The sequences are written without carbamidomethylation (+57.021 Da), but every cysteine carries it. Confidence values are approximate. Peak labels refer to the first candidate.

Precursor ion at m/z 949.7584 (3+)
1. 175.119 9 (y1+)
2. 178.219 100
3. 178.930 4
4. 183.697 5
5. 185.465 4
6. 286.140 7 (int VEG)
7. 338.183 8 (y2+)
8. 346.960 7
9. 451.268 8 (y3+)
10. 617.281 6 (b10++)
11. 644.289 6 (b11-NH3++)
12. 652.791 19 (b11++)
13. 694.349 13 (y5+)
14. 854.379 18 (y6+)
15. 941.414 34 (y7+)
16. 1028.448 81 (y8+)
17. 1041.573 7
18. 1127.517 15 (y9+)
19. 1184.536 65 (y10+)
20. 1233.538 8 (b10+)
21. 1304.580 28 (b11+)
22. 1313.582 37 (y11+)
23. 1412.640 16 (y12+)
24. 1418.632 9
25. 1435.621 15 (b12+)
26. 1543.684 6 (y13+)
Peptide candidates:
* DK(gg)AQETMDSLAMVEGVSSCQDLYR (0.99)
PTMs: a diglycine remnant of ubiquitin on K2; Theoretical neutral mass: 2846.2521 Da; Error: +0.4 ppm; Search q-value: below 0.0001; Protein: Dynein axonemal assembly factor 5 (DNAAF5, Q86Y56); Location: 537-560; Organism: Homo sapiens

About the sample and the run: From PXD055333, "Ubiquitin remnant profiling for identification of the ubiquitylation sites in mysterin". Sampled organism(s): Homo sapiens. Sample conditions: strain: HEK293T; material: cells; genotype: mysterin RING finger and ATPase mutant (H4014N/K2426A/K2775A) overexpression; extract: K-ε-GG ubiquitin remnant peptide enrichment. Protease used: trypsin. Acquisition: HCD on Orbitrap Fusion Lumos.